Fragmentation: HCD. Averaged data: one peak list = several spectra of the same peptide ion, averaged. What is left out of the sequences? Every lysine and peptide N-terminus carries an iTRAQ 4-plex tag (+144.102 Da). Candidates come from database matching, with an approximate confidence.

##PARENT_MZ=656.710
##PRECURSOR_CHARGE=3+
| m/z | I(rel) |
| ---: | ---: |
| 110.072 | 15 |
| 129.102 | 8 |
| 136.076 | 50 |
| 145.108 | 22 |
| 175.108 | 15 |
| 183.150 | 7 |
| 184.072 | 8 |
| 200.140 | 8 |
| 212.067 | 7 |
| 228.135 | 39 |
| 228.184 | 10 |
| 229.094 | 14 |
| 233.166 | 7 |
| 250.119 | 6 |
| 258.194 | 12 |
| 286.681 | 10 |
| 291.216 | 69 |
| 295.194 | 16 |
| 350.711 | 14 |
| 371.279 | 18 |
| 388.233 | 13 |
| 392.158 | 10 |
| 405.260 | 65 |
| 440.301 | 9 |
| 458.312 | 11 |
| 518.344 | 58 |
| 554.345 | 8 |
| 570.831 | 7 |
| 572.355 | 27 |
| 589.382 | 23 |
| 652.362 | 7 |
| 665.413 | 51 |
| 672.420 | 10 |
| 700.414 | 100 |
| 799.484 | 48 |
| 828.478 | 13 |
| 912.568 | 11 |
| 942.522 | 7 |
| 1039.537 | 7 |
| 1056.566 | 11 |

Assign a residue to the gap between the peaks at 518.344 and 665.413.
The gap amounts to 147.069; the matching residue is phenylalanine (F) at residue mass 147.068.

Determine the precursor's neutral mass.
Computed: 1967.108 Da. Method: (m/z − 1.00728) × 3.

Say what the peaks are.
700.414 b5; 291.216 y1; 405.260 y2; 518.344 y3; 665.413 y4; 136.076 imm(Y); 799.484 b6; 228.135 int(QV); 572.355 b4; 145.108 tag ion; 371.279 b2; 229.094 int(NN); 388.233 y2-17; 828.478 y5; 258.194 b1; 1056.566 y7; 458.312 b3; 912.568 b7; 392.158 int(NNY); 672.420 a5; 440.301 b3-18; 200.140 int(QV-28); 554.345 b4-18; 1039.537 y7-17; 942.522 y6

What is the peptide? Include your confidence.
LLSNQVINNYFLNK
Probability: 99%
Could also be: none in contention

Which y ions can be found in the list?
y1, y2, y3, y4, y5, y6 and y7.